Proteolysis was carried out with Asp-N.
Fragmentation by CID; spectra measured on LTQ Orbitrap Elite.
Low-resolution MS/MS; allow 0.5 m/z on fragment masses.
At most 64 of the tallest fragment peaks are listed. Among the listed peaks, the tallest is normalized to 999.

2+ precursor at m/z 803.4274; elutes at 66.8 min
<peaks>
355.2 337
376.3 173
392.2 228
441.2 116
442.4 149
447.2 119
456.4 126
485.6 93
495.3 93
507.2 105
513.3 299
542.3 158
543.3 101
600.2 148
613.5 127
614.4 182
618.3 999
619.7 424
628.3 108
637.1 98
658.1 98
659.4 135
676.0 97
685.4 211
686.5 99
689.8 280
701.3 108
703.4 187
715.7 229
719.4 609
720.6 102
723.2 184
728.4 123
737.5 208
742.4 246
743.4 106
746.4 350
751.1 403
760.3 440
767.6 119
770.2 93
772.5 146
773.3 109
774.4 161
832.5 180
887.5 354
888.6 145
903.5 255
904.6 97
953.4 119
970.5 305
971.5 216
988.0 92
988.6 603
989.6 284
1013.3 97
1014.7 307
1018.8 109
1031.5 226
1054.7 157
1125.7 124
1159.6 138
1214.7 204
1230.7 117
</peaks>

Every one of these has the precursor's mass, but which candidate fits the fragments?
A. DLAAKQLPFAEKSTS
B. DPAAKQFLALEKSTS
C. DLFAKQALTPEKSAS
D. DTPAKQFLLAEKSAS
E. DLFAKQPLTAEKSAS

C, peptide DLFAKQALTPEKSAS. Matched b and y ion counts: 4 for A, 3 for B, 20 for C, 8 for D and 15 for E.

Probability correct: 0.99
Marked peaks:
| m/z | ion |
|---|---|
| 618.3 | y6 |
| 719.4 | y7 |
| 988.6 | b9 |
| 751.1 | b14++ |
| 887.5 | b8 |
| 746.4 | y14++ or a7 |
| 970.5 | b9-H2O |
| 989.6 | b9 iso1 |
| 903.5 | y9 |
| 392.2 | y4 |
| 1031.5 | y10 |
| 685.4 | b6-H2O |
| 1214.7 | b11 |
| 703.4 | b6 |
| 832.5 | y8 |
| 376.3 | b3 |
| 774.4 | b7 |
| 888.6 | b8 iso1 |
| 1159.6 | y11 |
| 447.2 | b4 |
| 1230.7 | y12 |
| 701.3 | y7-H2O |
| 686.5 | b6-H2O iso1 |
| 904.6 | y9 iso1 |